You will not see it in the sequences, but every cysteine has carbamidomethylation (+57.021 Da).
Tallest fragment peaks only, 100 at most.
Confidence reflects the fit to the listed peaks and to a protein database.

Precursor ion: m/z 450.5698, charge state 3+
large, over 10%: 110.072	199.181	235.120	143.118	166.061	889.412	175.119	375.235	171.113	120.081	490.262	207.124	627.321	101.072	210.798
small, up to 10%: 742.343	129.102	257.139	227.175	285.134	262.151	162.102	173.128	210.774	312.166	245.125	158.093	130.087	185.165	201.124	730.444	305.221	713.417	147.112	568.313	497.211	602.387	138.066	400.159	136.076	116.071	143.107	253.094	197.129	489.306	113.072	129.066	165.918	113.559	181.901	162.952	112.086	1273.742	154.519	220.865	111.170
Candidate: LLPHFDHDISR (near certain, 99%)
Elemental formula: C61H92N18O17; Calculated mass: 1348.6888 Da; Mass error: -0.9 ppm; Matched intensity: 66%; Bond coverage: 8 of 10; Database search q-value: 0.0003; Residues whose order the peaks leave open: P3-H4
Peak labels: 110.072 Imm-H | 112.086 Imm-R-NH3 | 120.081 Imm-F | 158.093 y1-NH3 | 173.128 internal-IS-CO | 175.119 y1 | 199.181 a2 | 201.124 internal-IS | 207.124 internal-PH-CO | 227.175 b2 | 235.120 internal-PH | 245.125 y2-NH3 | 253.094 internal-DH | 257.139 internal-HF-CO | 262.151 y2 | 285.134 internal-HF | 375.235 y3 | 400.159 internal-HFD | 490.262 y4 | 497.211 internal-PHFD | 627.321 y5 | 742.343 y6 | 889.412 y7

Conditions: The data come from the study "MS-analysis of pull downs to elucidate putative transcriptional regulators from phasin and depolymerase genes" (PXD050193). The sample was obtained from Cupriavidus necator H16. Promoter pull-down assays with crude protein extracts of a Ralstonia eutropha (Cupriavidus necator) H16-derived PHA copolymer-producing strain were used to find putative transcriptional regulators of the phasin gene phaP1 and the depolymerase genes phaZ3 and phaZ5. Extracts came from the growth phase (24 h, basal PHA) and the PHA-accumulation phase (72 h) on canola oil. Conditions of this sample: strain: Re2058/pCB113 (derived from H16); material: promoter pull-down eluate from crude protein extract; medium: mineral salts medium with canola oil and urea; treatment: promoter DNA pull-down. Protease used: trypsin. Note that the instrument was Q Exactive HF. The peak lists were processed by MaxQuant, which moves fragments of known charge to their 1+ m/z.